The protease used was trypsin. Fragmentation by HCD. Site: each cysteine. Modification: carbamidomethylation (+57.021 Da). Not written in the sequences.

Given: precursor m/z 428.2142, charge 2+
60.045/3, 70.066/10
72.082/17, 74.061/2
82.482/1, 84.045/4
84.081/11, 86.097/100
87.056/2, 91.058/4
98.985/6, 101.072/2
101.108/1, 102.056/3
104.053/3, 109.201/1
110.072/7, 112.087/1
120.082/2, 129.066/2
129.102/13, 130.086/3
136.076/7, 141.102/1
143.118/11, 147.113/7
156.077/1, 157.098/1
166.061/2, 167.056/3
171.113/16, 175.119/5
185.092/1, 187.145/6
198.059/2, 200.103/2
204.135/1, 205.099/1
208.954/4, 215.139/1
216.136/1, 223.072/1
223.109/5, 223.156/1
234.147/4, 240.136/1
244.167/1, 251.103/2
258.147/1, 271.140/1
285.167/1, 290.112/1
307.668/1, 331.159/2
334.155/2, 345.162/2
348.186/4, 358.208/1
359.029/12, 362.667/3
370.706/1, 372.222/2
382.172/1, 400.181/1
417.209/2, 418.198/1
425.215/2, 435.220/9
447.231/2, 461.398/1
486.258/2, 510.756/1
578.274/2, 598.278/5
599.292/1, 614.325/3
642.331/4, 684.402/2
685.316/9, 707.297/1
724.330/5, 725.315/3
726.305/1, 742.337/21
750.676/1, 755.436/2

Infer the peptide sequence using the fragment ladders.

In neutral form, the 2+ precursor at m/z 428.2142 has a mass of 854.414 Da.

From the C-terminus, the y series, with water plus one proton (19.018) as its origin:
y1 147.113: +128.095 = K
y2 234.147: +87.034 = S
y3 348.186: +114.039 = N
y4 435.220: +87.034 = S
y5 598.278: +163.058 = Y
y6 685.316: +87.038 = S
y7 742.337: +57.021 = G
Subtracting the last y ion from MH+: 113.08 = L/I

Reading from the N-terminal end, the b series starts at a proton (1.007):
b2 171.113: +170.106 = a gap (could be A + V, or G + L/I, in either order)
b3 258.147: +87.034 = S

The peptide assignment is LGSYSNSK, for which the calculated mass is 854.413 Da. These steps cannot tell L from I.

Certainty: almost certain
Ion assignments:
60.045	imm S
84.081	imm K-NH3
86.097	imm L/I
87.056	imm N
101.108	imm K
129.102	y(1)-H2O
130.086	y(1)-NH3
136.076	imm Y
143.118	a(2)
147.113	y(1)
171.113	b(2)
216.136	y(2)-H2O
223.109	internal-SY-CO
234.147	y(2)
240.136	b(3)-H2O
251.103	internal-SY
258.147	b(3)
331.159	y(3)-NH3
334.155	y(6)-H2O^2
348.186	y(3)
362.667	y(7)-H2O^2
417.209	y(4)-H2O
418.198	y(4)-NH3
435.220	y(4)
598.278	y(5)
685.316	y(6)
724.330	y(7)-H2O
725.315	y(7)-NH3
742.337	y(7)